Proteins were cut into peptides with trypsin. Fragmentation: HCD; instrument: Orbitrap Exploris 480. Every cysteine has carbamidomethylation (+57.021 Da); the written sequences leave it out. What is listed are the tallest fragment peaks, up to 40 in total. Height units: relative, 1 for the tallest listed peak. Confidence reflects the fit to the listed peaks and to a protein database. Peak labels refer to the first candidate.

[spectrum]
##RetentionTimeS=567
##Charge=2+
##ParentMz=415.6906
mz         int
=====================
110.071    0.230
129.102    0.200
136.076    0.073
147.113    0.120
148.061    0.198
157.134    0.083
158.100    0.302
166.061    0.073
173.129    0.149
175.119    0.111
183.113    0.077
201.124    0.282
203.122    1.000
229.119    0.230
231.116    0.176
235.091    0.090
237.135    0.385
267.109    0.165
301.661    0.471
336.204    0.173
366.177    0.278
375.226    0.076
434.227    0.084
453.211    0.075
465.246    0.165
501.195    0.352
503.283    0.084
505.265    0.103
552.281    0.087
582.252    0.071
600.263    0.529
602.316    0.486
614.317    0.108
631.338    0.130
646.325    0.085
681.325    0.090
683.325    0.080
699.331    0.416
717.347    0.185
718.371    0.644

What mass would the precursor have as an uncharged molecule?
829.367 Da, obtained as 2 × (m/z − 1.00728).

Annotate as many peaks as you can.
a2 = 203.122, y5 = 600.263, y6 = 699.331, y4 = 501.195, internal VHE = 366.177, immonium H = 110.071, y1 = 148.061, b2 = 231.116, internal VVH = 336.204, internal VVHE = 465.246, y6-H2O = 681.325, y2 = 235.091, b6 = 683.325, internal VHES = 453.211, y5-H2O = 582.252

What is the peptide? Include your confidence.
MVVHESE (good)

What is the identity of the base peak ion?
The annotation at m/z 203.122 is a2, which stands for the first 2 residues (MV), charge 1+, minus CO.

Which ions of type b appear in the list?
b2 and b6.

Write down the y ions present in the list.
y1, y2, y4, y5 and y6.